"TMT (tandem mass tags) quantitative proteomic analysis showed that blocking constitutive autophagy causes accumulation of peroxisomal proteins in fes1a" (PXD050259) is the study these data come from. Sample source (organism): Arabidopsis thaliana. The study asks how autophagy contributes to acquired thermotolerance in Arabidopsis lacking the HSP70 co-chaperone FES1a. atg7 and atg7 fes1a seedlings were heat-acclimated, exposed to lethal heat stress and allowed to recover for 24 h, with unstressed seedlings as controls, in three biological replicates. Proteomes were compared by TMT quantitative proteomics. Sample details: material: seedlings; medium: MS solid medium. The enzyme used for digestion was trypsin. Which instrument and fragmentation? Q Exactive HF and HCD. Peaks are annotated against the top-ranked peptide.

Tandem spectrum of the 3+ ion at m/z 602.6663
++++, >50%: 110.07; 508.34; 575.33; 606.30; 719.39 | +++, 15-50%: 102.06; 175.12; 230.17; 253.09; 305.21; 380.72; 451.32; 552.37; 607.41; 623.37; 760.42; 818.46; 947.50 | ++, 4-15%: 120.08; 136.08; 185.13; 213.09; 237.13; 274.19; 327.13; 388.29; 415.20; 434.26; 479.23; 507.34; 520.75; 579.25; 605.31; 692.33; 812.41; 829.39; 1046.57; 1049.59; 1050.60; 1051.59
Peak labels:
| m/z | ion |
|---|---|
| 451.32 | y1 +K[TMTpro] |
| 508.34 | y2 +G |
| 623.37 | y3 +N[Deamidated] |
| 760.42 | y4 +H |
| 380.72 | y4++ |
| 434.26 | b1 +[TMTpro]-E |
| 606.30 | b3 +GD |
| 719.39 | b4 +L |
| 818.46 | b5 +V |
| 947.50 | b6 +E |
| 1046.57 | b7 +V |
| 237.13 | int(VH) |
| 253.09 | int(HN[Deamidated]) |
| 102.06 | immonium E |
| 110.07 | immonium H |
| 305.21 | cleaved tag |
Peptide call: [TMTpro]-EGDLVEVHN[Deamidated]GK[TMTpro] (99%)
Error: -2.5 ppm; Explained intensity: 66%; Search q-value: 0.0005; Measured neutral mass: 1804.977 Da